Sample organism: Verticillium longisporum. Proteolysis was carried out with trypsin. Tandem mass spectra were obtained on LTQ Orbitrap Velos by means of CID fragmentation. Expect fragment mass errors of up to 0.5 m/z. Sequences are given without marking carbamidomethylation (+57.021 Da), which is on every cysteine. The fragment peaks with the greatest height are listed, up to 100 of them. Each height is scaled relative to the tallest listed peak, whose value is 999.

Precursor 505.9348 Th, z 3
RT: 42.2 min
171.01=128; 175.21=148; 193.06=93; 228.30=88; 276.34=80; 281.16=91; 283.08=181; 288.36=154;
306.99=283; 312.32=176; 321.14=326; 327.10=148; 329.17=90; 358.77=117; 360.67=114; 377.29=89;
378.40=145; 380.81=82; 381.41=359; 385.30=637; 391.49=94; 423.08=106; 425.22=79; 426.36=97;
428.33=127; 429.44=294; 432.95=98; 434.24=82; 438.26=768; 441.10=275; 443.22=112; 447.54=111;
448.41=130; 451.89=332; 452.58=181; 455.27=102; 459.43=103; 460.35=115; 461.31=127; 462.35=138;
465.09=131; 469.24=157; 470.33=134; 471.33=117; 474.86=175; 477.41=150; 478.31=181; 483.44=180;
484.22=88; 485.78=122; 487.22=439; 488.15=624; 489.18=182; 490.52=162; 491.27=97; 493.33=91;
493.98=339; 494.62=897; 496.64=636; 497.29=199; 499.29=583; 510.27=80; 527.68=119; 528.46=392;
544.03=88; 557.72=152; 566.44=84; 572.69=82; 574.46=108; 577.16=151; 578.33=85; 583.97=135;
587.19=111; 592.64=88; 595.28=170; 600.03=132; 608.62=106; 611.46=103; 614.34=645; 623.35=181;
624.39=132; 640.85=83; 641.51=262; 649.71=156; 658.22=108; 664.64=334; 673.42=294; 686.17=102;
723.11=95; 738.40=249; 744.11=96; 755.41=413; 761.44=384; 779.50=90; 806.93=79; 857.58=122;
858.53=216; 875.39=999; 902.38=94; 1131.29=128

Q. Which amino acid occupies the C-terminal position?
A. Residue: arginine (R).

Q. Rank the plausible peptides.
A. VAGVNSLNFDNPIR
Estimated probability: 99%

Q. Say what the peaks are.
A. y1+ (175.21); y2+ (288.36); y3+ (385.30); y4+ (499.29); y5+ (614.34); y6+ (761.44); y6++ (381.41); y7+ (875.39); y7++ (438.26); y8++ (494.62); y10++ (595.28); y12++ (673.42); b7++ (321.14); b8+ (755.41); b8++ (378.40); b9++ (451.89); b11++ (566.44); b6-H2O+ (510.27); b7-H2O+ (623.35)

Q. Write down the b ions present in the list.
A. b7, b8, b9 and b11.

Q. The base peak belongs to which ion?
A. m/z 875.39 corresponds to y7+, i.e. the last 7 residues (NFDNPIR), charge 1+.